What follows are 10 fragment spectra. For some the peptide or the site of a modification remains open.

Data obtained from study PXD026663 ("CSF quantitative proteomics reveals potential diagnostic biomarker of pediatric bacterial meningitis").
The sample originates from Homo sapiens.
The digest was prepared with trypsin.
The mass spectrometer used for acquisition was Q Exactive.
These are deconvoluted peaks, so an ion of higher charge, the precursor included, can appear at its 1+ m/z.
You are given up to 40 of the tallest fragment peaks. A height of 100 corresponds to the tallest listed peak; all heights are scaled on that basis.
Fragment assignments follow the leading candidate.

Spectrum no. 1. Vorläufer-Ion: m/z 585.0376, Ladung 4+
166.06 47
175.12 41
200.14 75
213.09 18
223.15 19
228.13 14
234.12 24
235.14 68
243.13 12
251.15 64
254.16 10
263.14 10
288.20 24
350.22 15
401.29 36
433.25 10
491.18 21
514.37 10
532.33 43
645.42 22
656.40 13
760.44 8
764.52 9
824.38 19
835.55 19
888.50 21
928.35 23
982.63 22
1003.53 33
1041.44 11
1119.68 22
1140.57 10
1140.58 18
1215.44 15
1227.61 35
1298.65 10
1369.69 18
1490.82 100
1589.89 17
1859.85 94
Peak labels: 175.12: y1; 288.20: y2; 401.29: y3; 532.33: y4; 645.42: y5; 760.44: y6; 888.50: y7; 1003.53: y8; 1140.58: y9; 1227.61: y10; 1298.65: y11; 1369.69: y12; 1859.85: y16; 228.13: b2; 200.14: a2; 213.09: internal-PD; 223.15: internal-IH-CO; 251.15: internal-IH; 350.22: internal-VIH; 491.18: internal-PDYD
Candidate peptides:
1. (+57.02)-AVIHPDYDAASHDQDIMLLR: 70%
2. none of these: 30%
Neutral mass: 2336.121 Da

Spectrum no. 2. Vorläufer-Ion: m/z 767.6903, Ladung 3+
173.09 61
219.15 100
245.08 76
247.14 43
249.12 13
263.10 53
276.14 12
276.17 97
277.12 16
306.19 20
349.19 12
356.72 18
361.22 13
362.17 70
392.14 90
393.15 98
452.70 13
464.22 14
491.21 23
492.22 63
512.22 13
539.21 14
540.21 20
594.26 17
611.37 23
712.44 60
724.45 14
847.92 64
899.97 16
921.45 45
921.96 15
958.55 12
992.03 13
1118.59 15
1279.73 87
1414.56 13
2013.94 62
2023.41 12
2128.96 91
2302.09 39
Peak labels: 361.22: y3; 611.37: y5; 306.19: y5^2+; 724.45: y6; 958.55: y8; 1118.59: y9; 847.92: y14^2+; 921.45: y15^2+; 2013.94: y17; 2128.96: y18; 173.09: b2; 1414.56: b13
Candidate peptides:
1. TADGDFPDTIQC(+57.02)AYIHLVSR and a sodium ion in place of a proton (+21.982 Da), position not fixed by the fragments: 90%
Organism: Homo sapiens
Neutral mass: 2300.049 Da

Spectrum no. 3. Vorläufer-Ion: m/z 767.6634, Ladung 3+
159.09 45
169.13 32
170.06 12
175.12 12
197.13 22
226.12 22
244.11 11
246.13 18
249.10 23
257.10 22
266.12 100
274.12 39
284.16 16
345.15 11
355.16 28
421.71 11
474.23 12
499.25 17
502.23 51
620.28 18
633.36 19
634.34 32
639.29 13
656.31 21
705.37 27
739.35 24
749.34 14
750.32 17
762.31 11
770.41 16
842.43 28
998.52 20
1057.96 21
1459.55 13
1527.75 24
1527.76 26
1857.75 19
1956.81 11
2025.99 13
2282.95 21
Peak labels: 175.12: y1; 634.34: y5; 705.37: y6; 842.43: y7; 421.71: y7^2+; 1857.75: y15; 1956.81: y16; 1057.96: y18^2+; 244.11: b2; 345.15: b3; 1459.55: b12; 159.09: Imm-W
Candidate peptides:
1. WGTVC(+57.02)DDNFNIDHASVIC(+57.02)R and a sodium ion in place of a proton (+21.982 Da), position not fixed by the fragments: 40%
2. none of these: 60%
Neutral mass: 2299.968 Da

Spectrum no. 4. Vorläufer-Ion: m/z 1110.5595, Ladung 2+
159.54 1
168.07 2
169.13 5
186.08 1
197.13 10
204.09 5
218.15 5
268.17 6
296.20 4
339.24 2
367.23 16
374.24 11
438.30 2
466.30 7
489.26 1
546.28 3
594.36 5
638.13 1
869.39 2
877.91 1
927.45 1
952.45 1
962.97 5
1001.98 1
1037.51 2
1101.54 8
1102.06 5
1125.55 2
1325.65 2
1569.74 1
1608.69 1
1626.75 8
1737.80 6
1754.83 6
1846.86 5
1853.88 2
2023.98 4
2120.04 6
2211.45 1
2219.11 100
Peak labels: no assignments
Candidate peptides: unidentified
Neutral mass: 2219.104 Da

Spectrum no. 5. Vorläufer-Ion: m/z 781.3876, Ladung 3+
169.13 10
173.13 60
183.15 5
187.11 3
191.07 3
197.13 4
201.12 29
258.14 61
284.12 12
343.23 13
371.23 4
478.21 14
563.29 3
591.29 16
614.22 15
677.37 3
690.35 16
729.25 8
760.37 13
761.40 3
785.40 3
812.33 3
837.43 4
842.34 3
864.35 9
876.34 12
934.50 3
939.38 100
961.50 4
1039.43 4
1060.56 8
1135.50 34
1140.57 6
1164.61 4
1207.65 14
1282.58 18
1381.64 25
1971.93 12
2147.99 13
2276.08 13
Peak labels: 191.07: y2; 729.25: y6; 842.34: y7; 939.38: y8; 1135.50: y10; 1282.58: y11; 1381.64: y12; 1971.93: y17; 201.12: b2; 258.14: b3; 371.23: b4; 961.50: b9; 1060.56: b10; 1207.65: b11; 173.13: a2; 343.23: a4; 169.13: internal-PV-CO; 197.13: internal-PV; 478.21: internal-PENH; 591.29: internal-PENHI; 690.35: internal-PENHIV
Candidate peptides:
1. SLGLPENHIVFPVPIDQC(+57.02)IDG with a sodium ion in place of a proton (+21.982 Da); the site is not settled: 90%
Organism: Homo sapiens
Neutral mass: 2341.141 Da

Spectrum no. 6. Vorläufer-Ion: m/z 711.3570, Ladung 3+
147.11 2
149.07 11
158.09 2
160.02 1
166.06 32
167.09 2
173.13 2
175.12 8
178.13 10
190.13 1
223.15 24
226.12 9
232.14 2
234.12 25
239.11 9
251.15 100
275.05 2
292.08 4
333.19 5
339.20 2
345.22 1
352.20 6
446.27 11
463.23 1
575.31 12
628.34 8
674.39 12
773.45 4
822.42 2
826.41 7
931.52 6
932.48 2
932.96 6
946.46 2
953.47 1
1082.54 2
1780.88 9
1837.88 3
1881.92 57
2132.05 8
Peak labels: 175.12: y1; 232.14: y2; 333.19: y3; 446.27: y4; 575.31: y5; 674.39: y6; 773.45: y7; 931.52: y9; 1082.54: y10; 826.41: y15^2+; 1780.88: y16; 1881.92: y17; 251.15: b2; 352.20: b3; 158.09: y1-NH3; 932.96: y17-NH3^2+; 463.23: b4-H2O; 223.15: a2; 2132.05: parent; 239.11: internal-HT
Candidate peptides:
1. LHTEAQIQEEGTVVELTGR plus a sodium ion in place of a proton (+21.982 Da), site not determined: 90%
Organism: Homo sapiens
Neutral mass: 2131.049 Da

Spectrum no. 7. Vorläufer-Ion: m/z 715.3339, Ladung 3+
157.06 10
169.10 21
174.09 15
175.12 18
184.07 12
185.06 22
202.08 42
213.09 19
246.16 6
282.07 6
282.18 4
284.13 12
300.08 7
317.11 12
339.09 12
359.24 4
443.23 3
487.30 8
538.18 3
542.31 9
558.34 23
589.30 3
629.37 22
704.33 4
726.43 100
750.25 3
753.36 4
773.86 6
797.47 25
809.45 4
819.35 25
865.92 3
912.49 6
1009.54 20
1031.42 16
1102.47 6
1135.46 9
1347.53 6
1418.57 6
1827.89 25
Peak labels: 175.12: y1; 246.16: y2; 359.24: y3; 487.30: y4; 558.34: y5; 629.37: y6; 726.43: y7; 797.47: y8; 912.49: y9; 1009.54: y10; 773.86: y15^2+; 865.92: y17^2+; 1827.89: y18; 202.08: b2; 317.11: b3; 1135.46: b11; 1347.53: b13; 1418.57: b14; 184.07: b2-H2O; 185.06: b2-NH3; 300.08: b3-NH3; 174.09: a2; 169.10: internal-PA; 213.09: internal-DP; 282.18: internal-PAL; 284.13: internal-DPA; 589.30: internal-PALGLD(+21.98)
Candidate peptides:
1. NSDPALGLDDDPDAPAAQLAR and a sodium ion in place of a proton (+21.982 Da), position not fixed by the fragments: 90%
Organism: Homo sapiens
Neutral mass: 2142.980 Da

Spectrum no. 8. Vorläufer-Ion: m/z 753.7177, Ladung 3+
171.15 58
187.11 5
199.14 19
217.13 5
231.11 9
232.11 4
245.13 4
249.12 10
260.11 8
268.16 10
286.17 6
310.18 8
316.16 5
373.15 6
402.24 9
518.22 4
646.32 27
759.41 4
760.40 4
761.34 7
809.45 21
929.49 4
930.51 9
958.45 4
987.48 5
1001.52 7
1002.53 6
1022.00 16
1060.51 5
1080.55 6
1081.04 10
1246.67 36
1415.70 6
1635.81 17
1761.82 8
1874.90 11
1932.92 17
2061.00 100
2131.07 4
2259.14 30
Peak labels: no assignments
Candidate peptides: no confident match
Neutral mass: 2258.131 Da

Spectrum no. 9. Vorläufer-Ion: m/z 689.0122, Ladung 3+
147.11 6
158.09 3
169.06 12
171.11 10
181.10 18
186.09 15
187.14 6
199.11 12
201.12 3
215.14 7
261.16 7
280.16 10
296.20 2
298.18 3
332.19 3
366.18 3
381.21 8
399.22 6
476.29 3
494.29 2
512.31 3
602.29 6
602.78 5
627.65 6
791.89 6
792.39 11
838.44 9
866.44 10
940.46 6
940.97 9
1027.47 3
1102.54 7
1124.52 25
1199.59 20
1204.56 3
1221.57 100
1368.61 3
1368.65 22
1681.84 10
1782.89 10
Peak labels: 147.11: y1; 261.16: y2; 332.19: y3; 1027.47: y9; 1124.52: y10; 1221.57: y11; 1368.65: y12; 791.89: y14^2+; 1681.84: y15; 1782.89: y16; 940.46: y17^2+; 186.09: b2; 1204.56: y11-NH3; 602.29: y11-H2O^2+; 602.78: y11-NH3^2+; 169.06: b2-NH3; 366.18: b4-H2O; 158.09: a2; 171.11: internal-PT-CO; 181.10: internal-PT-H2O; 187.14: internal-TL-CO; 199.11: internal-PT; 201.12: internal-TV; 215.14: internal-TL; 280.16: internal-PTV-H2O; 298.18: internal-PTV; 399.22: internal-PTVT; 512.31: internal-PTVTL; 792.39: y14^2+ iso1; 940.97: y17^2+ iso1
Candidate peptides:
1. ANPTVTLFPPSSEELQANK and a sodium ion in place of a proton (+21.982 Da), position not fixed by the fragments: 90%
Neutral mass: 2064.015 Da

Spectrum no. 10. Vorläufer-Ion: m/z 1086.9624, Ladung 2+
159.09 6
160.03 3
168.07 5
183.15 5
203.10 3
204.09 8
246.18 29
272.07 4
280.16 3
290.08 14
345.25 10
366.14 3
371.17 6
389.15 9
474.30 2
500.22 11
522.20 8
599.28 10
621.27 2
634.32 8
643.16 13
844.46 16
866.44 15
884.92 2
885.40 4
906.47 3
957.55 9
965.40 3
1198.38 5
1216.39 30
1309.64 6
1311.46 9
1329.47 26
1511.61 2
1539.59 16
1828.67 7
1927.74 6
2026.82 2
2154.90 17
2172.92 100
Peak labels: 246.18: y2; 345.25: y3; 474.30: y4; 634.32: y5; 844.46: y7; 957.55: y8; 1309.64: y11; 884.92: y15^2+; 290.08: b2; 1216.39: b10; 1329.47: b11; 1539.59: b13; 1828.67: b15; 1927.74: b16; 2026.82: b17; 272.07: b2-H2O; 1198.38: b10-H2O; 1311.46: b11-H2O; 1511.61: a13; 2172.92: parent; 371.17: internal-PIC(+57.02); 389.15: internal-C(+57.02)EV; 500.22: internal-PIC(+57.02)E; 599.28: internal-PIC(+57.02)EV; 159.09: Imm-W
Candidate peptides:
1. EC(+57.02)DTDGWTNDIPIC(+57.02)EVVK plus a sodium ion in place of a proton (+21.982 Da), site not determined: 90%
Organism: Homo sapiens
Neutral mass: 2171.910 Da